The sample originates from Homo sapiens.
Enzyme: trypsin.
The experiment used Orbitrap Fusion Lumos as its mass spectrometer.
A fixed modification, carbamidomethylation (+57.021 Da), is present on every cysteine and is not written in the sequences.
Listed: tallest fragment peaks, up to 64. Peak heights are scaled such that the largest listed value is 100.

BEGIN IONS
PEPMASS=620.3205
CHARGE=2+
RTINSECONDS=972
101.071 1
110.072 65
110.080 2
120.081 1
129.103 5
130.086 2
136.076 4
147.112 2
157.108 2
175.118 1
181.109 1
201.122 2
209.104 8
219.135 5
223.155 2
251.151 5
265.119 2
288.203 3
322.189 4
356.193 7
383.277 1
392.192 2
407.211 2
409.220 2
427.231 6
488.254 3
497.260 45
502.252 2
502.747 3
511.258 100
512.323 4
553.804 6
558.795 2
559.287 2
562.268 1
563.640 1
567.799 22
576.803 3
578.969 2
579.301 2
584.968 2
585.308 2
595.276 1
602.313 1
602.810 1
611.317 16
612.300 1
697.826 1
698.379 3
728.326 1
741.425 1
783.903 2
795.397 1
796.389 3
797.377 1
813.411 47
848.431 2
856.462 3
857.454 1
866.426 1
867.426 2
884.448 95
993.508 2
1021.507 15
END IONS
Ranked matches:
1. RLLEGEDAHLS (0.99)
Mods: none | Theoretical neutral mass: 1238.6255 Da | Mass error: +0.8 ppm | Neutral mass: 1238.626 Da
Fragment annotation: {"511.258": "b9++", "884.448": "b8+", "110.072": "imm H", "813.411": "b7+", "567.799": "b10++", "611.317": "prec-H2O++", "1021.507": "b9+", "209.104": "int(AH)", "356.193": "y3+", "427.231": "y4+", "219.135": "y2+", "251.151": "int(HL)", "322.189": "int(AHL)", "512.323": "b4+", "698.379": "b6+", "502.747": "b9-NH3++", "796.389": "b7-NH3+", "867.426": "b8-NH3+", "223.155": "int(HL-CO)", "407.211": "b7++", "201.122": "y2-H2O+", "502.252": "b9-H2O++", "993.508": "a9+", "409.220": "y4-H2O+", "559.287": "b10-NH3++", "558.795": "b10-H2O++", "181.109": "int(AH-CO)", "728.326": "y7+", "383.277": "b3+", "795.397": "b7-H2O+"}